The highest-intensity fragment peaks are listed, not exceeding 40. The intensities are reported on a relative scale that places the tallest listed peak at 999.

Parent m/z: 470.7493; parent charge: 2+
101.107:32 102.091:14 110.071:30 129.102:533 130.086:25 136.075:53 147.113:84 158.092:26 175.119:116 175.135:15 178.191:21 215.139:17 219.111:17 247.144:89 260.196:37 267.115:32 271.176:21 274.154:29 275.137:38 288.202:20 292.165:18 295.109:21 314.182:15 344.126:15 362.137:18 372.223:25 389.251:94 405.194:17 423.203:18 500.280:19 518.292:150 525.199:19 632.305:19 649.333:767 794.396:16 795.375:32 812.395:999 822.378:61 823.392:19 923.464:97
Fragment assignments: a1 at 101.11; imm. Y at 136.08; y1-NH3 at 158.09; y1 at 175.12; int. TL at 215.14; int. YM-CO at 267.12; y2-NH3 at 271.18; b2-H2O at 274.15; b2-NH3 at 275.14; y2 at 288.20; b2 at 292.17; int. YM at 295.11; int. MET-H2O at 344.13; int. MET at 362.14; y3-NH3 at 372.22; y3 at 389.25; b3-H2O at 405.19; b3 at 423.20; y4-H2O at 500.28; y4 at 518.29; int. YMET at 525.20; y5-NH3 at 632.31; y5 at 649.33; y6-NH3 at 795.38; y6 at 812.40
Possible peptides: {"KYMETLR": "firm, 99%"}
Monoisotopic mass: 939.4848 Da | Error: -0.8 ppm | Explained intensity: 71% | Bonds covered: 6 of 6 | Order not shown by the fragments: none

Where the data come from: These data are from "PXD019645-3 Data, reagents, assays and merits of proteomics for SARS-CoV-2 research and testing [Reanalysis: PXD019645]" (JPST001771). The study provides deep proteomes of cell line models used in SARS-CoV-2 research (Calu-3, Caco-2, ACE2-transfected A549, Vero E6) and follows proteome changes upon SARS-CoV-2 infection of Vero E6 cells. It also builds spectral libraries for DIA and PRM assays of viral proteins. Recorded for this sample: material: cells. Peptides were produced with trypsin as the protease. Measured on Orbitrap Fusion Lumos.